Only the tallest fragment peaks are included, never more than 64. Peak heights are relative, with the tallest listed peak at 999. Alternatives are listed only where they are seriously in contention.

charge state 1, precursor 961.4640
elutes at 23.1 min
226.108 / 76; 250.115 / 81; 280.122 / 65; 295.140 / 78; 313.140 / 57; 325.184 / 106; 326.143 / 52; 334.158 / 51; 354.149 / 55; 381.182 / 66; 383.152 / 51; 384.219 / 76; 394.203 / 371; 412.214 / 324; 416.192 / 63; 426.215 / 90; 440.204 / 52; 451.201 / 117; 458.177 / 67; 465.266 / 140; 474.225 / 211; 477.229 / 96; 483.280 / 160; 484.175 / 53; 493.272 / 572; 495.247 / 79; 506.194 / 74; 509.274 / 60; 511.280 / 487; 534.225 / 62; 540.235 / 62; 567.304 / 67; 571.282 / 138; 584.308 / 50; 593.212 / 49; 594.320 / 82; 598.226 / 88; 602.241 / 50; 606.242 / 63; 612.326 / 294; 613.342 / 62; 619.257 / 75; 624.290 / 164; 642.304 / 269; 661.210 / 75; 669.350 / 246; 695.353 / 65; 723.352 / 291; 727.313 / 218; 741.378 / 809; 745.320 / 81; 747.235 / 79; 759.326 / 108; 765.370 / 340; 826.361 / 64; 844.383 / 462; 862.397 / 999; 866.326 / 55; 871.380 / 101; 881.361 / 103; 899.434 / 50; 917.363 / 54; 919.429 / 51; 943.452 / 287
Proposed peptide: VPQSVTECV
Assignment confidence: 0.99
Formula: C40H68N10O15S
Calculated monoisotopic mass: 960.4586 Da
Precursor error: -2.0 ppm
Backbone bonds with an ion: 8 of 8
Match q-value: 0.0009
Species: Homo sapiens
Fragment matches:
226.108 / 76 = n/a; 250.115 / 81 = n/a; 280.122 / 65 = n/a; 295.140 / 78 = n/a; 313.140 / 57 = n/a; 325.184 / 106 = b3; 326.143 / 52 = n/a; 334.158 / 51 = n/a; 354.149 / 55 = n/a; 381.182 / 66 = n/a; 383.152 / 51 = n/a; 384.219 / 76 = a4; 394.203 / 371 = b4-H2O; 412.214 / 324 = b4; 416.192 / 63 = n/a; 426.215 / 90 = n/a; 440.204 / 52 = n/a; 451.201 / 117 = y4; 458.177 / 67 = n/a; 465.266 / 140 = n/a; 474.225 / 211 = n/a; 477.229 / 96 = n/a; 483.280 / 160 = n/a; 484.175 / 53 = n/a; 493.272 / 572 = b5-H2O; 495.247 / 79 = n/a; 506.194 / 74 = n/a; 509.274 / 60 = n/a; 511.280 / 487 = b5; 534.225 / 62 = n/a; 540.235 / 62 = n/a; 567.304 / 67 = n/a; 571.282 / 138 = n/a; 584.308 / 50 = n/a; 593.212 / 49 = n/a; 594.320 / 82 = b6-H2O; 598.226 / 88 = n/a; 602.241 / 50 = n/a; 606.242 / 63 = n/a; 612.326 / 294 = b6; 613.342 / 62 = n/a; 619.257 / 75 = y6-H2O; 624.290 / 164 = n/a; 642.304 / 269 = internal PQSVTE; 661.210 / 75 = n/a; 669.350 / 246 = n/a; 695.353 / 65 = n/a; 723.352 / 291 = b7-H2O; 727.313 / 218 = n/a; 741.378 / 809 = b7; 745.320 / 81 = n/a; 747.235 / 79 = n/a; 759.326 / 108 = n/a; 765.370 / 340 = y7; 826.361 / 64 = b8-H2O; 844.383 / 462 = b8; 862.397 / 999 = y8; 866.326 / 55 = n/a; 871.380 / 101 = n/a; 881.361 / 103 = n/a; 899.434 / 50 = n/a; 917.363 / 54 = n/a; 919.429 / 51 = n/a; 943.452 / 287 = parent-H2O

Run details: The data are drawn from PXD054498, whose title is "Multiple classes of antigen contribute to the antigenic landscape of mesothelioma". Organism of origin: Homo sapiens. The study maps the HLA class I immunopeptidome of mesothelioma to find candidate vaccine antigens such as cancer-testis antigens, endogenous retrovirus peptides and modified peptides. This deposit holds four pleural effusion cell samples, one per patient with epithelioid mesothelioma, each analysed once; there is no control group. No protease was used to prepare these peptides. Which instrument? Bruker Daltonics timsTOF series.